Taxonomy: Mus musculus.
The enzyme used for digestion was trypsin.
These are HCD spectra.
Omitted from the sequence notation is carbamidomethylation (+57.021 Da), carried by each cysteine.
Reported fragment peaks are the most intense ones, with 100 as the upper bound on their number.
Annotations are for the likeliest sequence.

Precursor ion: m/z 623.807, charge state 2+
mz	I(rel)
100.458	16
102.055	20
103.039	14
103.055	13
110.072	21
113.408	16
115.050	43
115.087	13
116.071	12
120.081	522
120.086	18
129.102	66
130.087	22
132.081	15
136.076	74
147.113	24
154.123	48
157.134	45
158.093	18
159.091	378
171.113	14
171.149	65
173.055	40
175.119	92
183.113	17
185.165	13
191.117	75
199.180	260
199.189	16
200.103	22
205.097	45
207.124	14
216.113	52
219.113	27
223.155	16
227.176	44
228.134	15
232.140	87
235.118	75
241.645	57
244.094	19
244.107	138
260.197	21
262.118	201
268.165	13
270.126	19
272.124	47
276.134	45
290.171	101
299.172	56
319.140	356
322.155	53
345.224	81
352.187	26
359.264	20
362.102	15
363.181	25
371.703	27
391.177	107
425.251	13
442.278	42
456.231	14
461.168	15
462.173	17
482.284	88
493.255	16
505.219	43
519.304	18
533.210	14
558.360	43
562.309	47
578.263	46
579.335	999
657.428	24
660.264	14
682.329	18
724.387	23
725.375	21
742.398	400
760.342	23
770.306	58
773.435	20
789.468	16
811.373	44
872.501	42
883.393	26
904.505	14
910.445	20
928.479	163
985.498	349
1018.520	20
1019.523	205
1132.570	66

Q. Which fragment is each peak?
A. y1 (175.119), y2 (232.140), y3 (345.224), y4 (482.284), y5 (579.335), y5(2+) (290.171), y6 (742.398), y6(2+) (371.703), y7 (928.479), y8 (985.498), y8(2+) (493.255), y9 (1132.570), b1 (115.050), b2 (262.118), b3 (319.140), b4 (505.219), y1-NH3 (158.093), y5-NH3 (562.309), y6-NH3 (725.375), y7-NH3(2+) (456.231), b2-H2O (244.107), LG internal (171.113), FG internal (205.097), PH-CO internal (207.124), PH internal (235.118), FGW internal (391.177), imm. H (110.072), imm. F (120.081), imm. Y (136.076), imm. W (159.091)

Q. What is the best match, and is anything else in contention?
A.
1. (carb)-AFGWYPHLGR (prob. 90%)